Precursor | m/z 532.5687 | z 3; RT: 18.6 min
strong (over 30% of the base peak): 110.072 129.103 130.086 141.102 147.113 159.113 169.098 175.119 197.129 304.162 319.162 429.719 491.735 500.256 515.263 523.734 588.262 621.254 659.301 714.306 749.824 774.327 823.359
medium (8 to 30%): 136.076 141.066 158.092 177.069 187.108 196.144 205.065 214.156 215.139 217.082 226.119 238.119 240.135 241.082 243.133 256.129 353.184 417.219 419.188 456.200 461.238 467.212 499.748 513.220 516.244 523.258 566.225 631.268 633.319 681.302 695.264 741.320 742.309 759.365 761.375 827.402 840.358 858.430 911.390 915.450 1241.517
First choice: PASVSENHDAGPDGDK
Probability: 0.99
Modifications: none | Elemental formula: C64H98N20O28 | Theoretical neutral mass: 1594.6859 Da | Precursor error: -1.0 ppm | Intensity explained: 41% | Backbone bonds with an ion: 11 of 15 | Source protein: Erythrocyte membrane protein band 4.1 like 1 (Epb41l1, E9PV14) | Precursor neutral mass: 1594.684 Da | Order not shown by the fragments: S5-E6, G11-D13, G14-D15
Fragment assignments:
110.072  imm(H)
129.103  y1-H2O
130.086  y1-NH3
141.102  a2
147.113  y1
169.098  b2
226.119  AGP internal
238.119  b3-H2O
256.129  b3
319.162  y3
456.200  y9++
513.220  y10++
588.262  y6
621.254  y12++
659.301  y7
714.306  y14++
749.824  y15++
774.327  y8
911.390  y9

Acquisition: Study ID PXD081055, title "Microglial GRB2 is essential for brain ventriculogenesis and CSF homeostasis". Taxon: Mus musculus. Proteolysis: trypsin. Peptides were fragmented with HCD and the spectra were recorded on Q Exactive Plus.